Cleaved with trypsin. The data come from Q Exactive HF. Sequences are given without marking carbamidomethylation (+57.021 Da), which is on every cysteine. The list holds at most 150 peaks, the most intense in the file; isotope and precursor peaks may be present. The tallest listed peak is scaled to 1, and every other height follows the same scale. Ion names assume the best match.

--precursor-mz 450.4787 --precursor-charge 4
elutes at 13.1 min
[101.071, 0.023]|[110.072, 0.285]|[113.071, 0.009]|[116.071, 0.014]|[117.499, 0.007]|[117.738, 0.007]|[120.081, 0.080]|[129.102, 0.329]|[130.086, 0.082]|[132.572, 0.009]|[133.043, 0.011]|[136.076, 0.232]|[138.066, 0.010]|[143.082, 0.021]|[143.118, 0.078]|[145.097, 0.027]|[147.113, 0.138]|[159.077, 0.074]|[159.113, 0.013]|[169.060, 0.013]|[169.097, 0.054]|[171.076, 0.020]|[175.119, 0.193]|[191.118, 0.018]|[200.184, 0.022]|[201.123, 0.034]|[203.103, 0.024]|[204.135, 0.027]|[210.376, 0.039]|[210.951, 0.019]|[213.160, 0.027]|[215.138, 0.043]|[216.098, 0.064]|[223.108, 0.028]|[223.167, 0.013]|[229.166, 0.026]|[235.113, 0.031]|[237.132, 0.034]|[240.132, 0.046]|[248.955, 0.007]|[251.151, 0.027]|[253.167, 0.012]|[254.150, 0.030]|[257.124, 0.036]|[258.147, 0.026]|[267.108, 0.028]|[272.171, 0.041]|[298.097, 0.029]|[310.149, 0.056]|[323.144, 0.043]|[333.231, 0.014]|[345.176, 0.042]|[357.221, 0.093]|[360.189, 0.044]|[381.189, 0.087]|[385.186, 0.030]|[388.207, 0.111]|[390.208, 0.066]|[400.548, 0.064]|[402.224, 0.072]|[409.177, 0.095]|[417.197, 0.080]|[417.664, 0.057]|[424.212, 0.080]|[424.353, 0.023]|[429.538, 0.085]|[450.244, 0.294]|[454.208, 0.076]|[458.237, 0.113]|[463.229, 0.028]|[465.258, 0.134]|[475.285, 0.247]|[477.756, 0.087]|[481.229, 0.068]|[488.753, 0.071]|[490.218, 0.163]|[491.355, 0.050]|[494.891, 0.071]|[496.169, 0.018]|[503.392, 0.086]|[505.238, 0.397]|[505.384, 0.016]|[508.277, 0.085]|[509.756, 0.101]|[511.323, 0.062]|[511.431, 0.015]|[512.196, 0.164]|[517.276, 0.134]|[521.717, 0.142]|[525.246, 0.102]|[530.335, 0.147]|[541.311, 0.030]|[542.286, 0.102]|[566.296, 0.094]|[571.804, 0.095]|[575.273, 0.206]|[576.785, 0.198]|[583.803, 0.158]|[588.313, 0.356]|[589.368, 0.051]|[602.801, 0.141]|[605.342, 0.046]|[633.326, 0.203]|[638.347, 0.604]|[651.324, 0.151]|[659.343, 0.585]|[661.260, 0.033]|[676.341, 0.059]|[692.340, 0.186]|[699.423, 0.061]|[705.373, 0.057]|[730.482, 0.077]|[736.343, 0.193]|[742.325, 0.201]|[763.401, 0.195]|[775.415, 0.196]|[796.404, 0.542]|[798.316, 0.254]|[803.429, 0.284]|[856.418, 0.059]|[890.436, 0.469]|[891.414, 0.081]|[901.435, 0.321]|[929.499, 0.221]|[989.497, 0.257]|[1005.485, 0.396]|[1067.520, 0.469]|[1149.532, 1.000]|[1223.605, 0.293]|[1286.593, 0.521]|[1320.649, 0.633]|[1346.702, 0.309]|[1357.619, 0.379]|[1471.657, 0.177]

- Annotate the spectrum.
  y1 +K	147.113
y4 +TQV	475.285
y5 +Y	638.347
y6 +H	775.415
y6++	388.207
y7 +D	890.436
y8 +V	989.497
y9 +C	1149.532
y9++	575.273
y10 +H	1286.593
y10+++	429.538
y11 +A	1357.619
y12 +N	1471.657
y12++	736.343
y1-H2O	129.102
y1-NH3	130.086
b6-NH3	633.326
NAH internal	323.144
imm(Q)	101.071
imm(H)	110.072
imm(C(cam))	133.043
imm(Y)	136.076

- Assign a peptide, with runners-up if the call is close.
  ILTNAHCVDHYTQVK, 0.99

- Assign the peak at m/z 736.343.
  The identity of the m/z 736.343 peak is y12++: the last 12 residues (NAHCVDHYTQVK), charge 2+.